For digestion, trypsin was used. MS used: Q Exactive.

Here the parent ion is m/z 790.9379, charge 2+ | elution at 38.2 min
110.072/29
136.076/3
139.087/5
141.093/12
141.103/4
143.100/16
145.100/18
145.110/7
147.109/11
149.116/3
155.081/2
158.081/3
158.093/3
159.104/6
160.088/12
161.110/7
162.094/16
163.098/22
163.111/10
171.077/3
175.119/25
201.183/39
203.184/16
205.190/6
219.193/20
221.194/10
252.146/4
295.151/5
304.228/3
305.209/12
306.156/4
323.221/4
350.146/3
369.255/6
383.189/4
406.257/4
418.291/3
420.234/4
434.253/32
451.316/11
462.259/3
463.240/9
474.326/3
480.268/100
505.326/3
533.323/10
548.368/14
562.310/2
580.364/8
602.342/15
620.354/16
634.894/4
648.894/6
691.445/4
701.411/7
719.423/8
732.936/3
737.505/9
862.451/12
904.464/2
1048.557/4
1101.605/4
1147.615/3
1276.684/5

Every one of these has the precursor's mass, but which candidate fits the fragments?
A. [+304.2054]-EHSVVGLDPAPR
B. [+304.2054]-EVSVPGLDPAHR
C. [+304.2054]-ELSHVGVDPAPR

Best fit: B
Matched ions (b and y): 3 for A, 10 for B and 3 for C.

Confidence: 99%
Interpreted peaks:
* 480.268 = y4+
* 434.253 = b1+
* 110.072 = imm H
* 175.119 = y1+
* 620.354 = b3+
* 602.342 = b3-H2O+
* 862.451 = y8+
* 533.323 = b2+
* 463.240 = y4-NH3+
* 719.423 = b4+
* 701.411 = b4-H2O+
* 295.151 = y2-NH3+
* 306.156 = internal PAH
* 1048.557 = y10+
* 1101.605 = b8+
* 406.257 = a1+
* 383.189 = internal PGLD
* 1147.615 = y11+
* 505.326 = a2+
* 158.093 = y1-NH3+
* 462.259 = y4-H2O+
* 155.081 = internal PG